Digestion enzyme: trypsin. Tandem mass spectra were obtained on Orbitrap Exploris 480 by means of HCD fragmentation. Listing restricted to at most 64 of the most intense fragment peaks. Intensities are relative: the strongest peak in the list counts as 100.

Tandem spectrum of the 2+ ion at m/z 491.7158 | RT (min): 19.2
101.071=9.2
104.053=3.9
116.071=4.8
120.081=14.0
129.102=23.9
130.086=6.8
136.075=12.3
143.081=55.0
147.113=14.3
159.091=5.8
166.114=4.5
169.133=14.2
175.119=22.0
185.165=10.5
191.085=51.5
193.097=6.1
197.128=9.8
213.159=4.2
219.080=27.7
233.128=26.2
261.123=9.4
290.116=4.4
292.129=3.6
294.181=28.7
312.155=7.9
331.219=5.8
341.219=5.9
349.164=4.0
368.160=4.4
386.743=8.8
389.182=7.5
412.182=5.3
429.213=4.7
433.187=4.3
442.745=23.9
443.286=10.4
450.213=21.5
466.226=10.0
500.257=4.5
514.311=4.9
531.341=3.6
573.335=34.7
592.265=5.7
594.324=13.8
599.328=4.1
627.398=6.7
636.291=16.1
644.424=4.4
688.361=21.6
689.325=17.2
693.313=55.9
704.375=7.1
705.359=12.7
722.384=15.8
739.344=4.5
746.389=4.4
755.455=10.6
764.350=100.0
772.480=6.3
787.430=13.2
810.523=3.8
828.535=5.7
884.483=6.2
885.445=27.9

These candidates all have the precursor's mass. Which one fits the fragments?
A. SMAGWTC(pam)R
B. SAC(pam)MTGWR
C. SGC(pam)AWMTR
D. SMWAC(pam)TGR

Answer: A

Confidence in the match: 0.90
Peak assignments: y1 = 175.119; y2 = 349.164; y3 = 450.213; y4 = 636.291; y5 = 693.313; y6 = 764.350; b2 = 219.080; b3 = 290.116; y3-NH3 = 433.187; a2 = 191.085; imm M = 104.053; imm W = 159.091